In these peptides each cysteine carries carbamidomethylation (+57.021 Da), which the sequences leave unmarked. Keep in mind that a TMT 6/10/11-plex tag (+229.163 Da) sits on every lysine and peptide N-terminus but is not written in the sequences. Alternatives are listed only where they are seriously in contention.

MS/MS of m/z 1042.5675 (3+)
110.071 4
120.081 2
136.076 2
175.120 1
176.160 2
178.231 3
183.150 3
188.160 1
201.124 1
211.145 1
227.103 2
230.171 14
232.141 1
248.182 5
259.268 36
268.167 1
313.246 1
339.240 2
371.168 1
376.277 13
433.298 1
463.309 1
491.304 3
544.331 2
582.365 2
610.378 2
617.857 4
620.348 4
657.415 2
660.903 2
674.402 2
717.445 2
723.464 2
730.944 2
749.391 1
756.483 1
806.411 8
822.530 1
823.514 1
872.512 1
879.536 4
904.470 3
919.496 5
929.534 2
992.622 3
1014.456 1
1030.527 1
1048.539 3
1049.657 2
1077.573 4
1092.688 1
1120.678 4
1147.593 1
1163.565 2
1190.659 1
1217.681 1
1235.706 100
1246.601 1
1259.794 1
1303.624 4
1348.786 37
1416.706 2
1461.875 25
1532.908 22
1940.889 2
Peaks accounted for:
ion	m/z
y1 +K	376.277
y2 +D	491.304
y3 +E	620.348
y4 +E	749.391
y5 +G	806.411
y6 +L	919.496
y7 +E	1048.539
y8 +D	1163.565
b3 +YKE	879.536
b4 +L	992.622
b5 +Q	1120.678
b6 +D	1235.706
b7 +I	1348.786
b8 +I	1461.875
b9 +A	1532.908
y7-H2O	1030.527
y9-CH4SO	1246.601
y10-CH4SO	1303.624
y11-CH4SO	1416.706
a5	1092.688
Imm-Y	136.076
cleaved tag	230.171
Interpretation: YKELQDIIAILGM[+15.9949]DELGEEDK [0.99]
Modifications: oxidation on M13 | Molecular formula: C130[13C]12H232N27[15N]3O45S | Monoisotopic mass: 3124.6822 Da | Error: -0.5 ppm | Bond coverage: 15 of 20 | Species: Bacillus subtilis

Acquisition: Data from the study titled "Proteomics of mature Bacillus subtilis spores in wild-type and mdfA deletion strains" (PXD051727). Sample source (organism): Bacillus subtilis PY79. Sample details: strain: PY79; material: mature spores; extract: high pH reversed-phase peptide fraction; fraction: 4. Proteins were proteolysed with trypsin. Instrument | Orbitrap Fusion.